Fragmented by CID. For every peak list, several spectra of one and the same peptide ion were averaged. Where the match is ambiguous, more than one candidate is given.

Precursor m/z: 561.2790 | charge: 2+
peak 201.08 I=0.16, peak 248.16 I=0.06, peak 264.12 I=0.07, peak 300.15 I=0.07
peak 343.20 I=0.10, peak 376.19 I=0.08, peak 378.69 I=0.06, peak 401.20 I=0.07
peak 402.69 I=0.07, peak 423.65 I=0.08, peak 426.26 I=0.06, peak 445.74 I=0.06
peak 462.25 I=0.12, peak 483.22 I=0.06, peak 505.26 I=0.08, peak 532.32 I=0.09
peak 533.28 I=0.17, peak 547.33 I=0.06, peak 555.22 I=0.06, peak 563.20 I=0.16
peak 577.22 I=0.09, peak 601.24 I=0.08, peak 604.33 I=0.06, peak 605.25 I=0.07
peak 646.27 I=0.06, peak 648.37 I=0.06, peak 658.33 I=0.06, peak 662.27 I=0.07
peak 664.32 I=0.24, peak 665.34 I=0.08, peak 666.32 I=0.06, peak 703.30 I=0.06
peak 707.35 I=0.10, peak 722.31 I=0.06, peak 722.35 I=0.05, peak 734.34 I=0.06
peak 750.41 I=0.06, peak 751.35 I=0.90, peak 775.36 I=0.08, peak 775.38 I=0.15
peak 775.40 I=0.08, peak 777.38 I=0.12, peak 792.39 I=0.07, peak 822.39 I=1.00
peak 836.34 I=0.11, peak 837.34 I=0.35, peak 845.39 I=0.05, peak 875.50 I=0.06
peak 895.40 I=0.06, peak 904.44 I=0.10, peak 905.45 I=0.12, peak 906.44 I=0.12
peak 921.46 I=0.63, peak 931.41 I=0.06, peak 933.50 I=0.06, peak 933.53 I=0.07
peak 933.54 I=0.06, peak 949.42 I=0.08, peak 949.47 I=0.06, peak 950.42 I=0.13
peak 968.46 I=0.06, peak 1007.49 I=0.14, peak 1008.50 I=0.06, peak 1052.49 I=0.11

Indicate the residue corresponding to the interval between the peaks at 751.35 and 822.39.
The separation is 71.04, consistent with alanine (A) at residue mass 71.04.

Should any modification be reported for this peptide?
None.

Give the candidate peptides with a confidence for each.
* AEVASMASDLK | 99%

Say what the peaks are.
mz,ion
201.08,b2
300.15,b3
376.19,y7++
402.69,y8-H2O++
462.25,y4
533.28,y5
664.32,y6
665.34,y6 isotope
751.35,y7
822.39,y8
921.46,y9